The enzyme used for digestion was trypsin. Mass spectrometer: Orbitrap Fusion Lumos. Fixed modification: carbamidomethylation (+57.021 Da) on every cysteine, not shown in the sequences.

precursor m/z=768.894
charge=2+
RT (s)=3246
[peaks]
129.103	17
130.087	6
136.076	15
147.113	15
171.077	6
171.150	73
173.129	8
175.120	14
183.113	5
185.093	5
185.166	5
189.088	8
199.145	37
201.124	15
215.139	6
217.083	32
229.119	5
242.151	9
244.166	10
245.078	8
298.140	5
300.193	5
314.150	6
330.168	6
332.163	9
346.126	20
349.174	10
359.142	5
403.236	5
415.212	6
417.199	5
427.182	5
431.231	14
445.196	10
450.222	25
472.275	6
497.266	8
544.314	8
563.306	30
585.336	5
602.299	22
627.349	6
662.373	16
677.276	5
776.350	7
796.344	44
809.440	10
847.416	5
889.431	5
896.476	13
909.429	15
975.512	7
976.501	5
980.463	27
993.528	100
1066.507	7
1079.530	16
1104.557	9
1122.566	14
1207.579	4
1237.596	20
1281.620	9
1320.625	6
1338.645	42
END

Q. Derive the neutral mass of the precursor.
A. Using (m/z − 1.00728) × 2, the mass is 1535.773 Da.

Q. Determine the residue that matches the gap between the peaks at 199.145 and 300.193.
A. That is a gap of 101.048, so it matches threonine (T) (residue mass 101.048).

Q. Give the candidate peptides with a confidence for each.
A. VVTDEPSFVLTSDK [near certain]

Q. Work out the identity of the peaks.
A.
129.103,y1-H2O
130.087,y1-NH3
147.113,y1
171.077,internal-TS-H2O
171.150,a2
173.129,internal-VT-CO
183.113,internal-VT-H2O
185.093,internal-PS
189.088,internal-TS
199.145,b2
201.124,internal-VT
215.139,internal-LT
217.083,internal-TD
245.078,internal-DE
300.193,b3
314.150,internal-PSF-H2O
332.163,internal-PSF
346.126,internal-TDE
349.174,y3
417.199,internal-LTSD
431.231,internal-PSFV
445.196,internal-VTDE
450.222,y4
497.266,y9^2
544.314,internal-PSFVL
563.306,y5
662.373,y6
809.440,y7
896.476,y8
975.512,y9-H2O
976.501,y9-NH3
993.528,y9
1104.557,y10-H2O
1122.566,y10
1237.596,y11
1320.625,y12-H2O
1338.645,y12

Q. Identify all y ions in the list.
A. y1, y3, y4, y5, y6, y7, y8, y9, y10, y11 and y12.